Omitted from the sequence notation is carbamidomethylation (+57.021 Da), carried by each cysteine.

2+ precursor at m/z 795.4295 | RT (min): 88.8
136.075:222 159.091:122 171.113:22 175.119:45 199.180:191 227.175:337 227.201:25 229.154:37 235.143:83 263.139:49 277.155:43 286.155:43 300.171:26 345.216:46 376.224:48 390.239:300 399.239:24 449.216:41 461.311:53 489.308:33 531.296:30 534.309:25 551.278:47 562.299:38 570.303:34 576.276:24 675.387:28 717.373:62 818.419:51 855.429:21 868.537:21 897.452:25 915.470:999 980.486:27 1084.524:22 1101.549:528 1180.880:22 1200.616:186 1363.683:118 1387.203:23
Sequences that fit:
1. LLYVWPTFFTFR - confident
Modified residues: none
Share of listed intensity explained: 91%
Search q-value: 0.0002
Taxon: Drosophila melanogaster
Residues whose order the peaks leave open: F9-F11
Fragment matches: 136.08 imm. Y, 159.09 imm. W, 175.12 y1, 199.18 a2, 227.18 b2, 235.14 YV-CO internal, 263.14 YV internal, 277.16 LY internal, 286.16 VW internal, 376.22 LYV internal, 390.24 b3, 449.22 YVW internal, 461.31 a4, 489.31 b4, 551.28 y8^2, 562.30 LYVW internal, 570.30 y4, 675.39 b5, 717.37 y5, 818.42 y6, 897.45 y7-H2O, 915.47 y7, 1084.52 y8-NH3, 1101.55 y8, 1200.62 y9, 1363.68 y10

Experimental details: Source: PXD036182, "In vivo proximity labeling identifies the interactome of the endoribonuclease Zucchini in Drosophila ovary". Organism of origin: Drosophila melanogaster. Conditions of this sample: material: ovary; extract: streptavidin-enriched biotinylated peptides. enzyme=trypsin. Fragment spectra were generated by HCD and measured on Orbitrap Eclipse.